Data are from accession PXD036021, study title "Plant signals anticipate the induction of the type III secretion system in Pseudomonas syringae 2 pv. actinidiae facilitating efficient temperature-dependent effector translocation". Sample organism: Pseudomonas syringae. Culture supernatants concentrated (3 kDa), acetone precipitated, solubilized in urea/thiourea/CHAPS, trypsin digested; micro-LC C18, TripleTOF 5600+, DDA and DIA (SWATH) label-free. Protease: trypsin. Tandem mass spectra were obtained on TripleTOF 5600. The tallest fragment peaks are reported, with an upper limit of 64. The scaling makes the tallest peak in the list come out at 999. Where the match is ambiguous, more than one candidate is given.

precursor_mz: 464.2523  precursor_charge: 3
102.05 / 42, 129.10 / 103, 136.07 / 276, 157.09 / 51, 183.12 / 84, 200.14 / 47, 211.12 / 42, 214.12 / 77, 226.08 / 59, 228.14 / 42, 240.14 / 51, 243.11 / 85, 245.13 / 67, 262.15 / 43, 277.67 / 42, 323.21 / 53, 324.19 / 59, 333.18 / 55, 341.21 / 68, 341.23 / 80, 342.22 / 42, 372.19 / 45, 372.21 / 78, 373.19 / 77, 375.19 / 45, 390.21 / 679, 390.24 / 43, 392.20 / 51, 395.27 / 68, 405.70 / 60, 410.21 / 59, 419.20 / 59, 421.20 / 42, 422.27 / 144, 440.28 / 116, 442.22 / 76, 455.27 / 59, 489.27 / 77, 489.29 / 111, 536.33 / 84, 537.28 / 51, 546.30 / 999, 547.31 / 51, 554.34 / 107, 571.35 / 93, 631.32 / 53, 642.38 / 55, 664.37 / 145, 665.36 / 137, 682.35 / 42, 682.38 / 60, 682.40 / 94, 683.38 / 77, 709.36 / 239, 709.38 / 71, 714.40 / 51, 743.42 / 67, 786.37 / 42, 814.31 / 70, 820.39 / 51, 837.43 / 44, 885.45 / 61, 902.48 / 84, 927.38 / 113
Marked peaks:
y2 +SR	262.15
y4 +GA	390.21
y5 +V	489.27
y6 +G	546.30
y7 +Y	709.36
y8 +Q	837.43
b2 +QV	228.14
b4 +LV	440.28
b5 +N	554.34
b6 +Q	682.38
b8 +YG	902.48
y2-NH3	245.13
y4-NH3	373.19
y8-NH3	820.39
y8-H2O^2+	410.21
b3-H2O	323.21
b3-NH3	324.19
b5-H2O	536.33
b6-H2O	664.37
b6-NH3	665.36
b8-NH3	885.45
a2	200.14
Imm-Y	136.07
ID: QVLVNQYGVGASR (secure, 99%)
Modifications: none | Calculated mass: 1389.7365 Da | Intensity explained: 57% | Cleavages seen: 8 of 12 | Order taken from the database: Q1-V2, L3-V4, G10-A11, S12-R13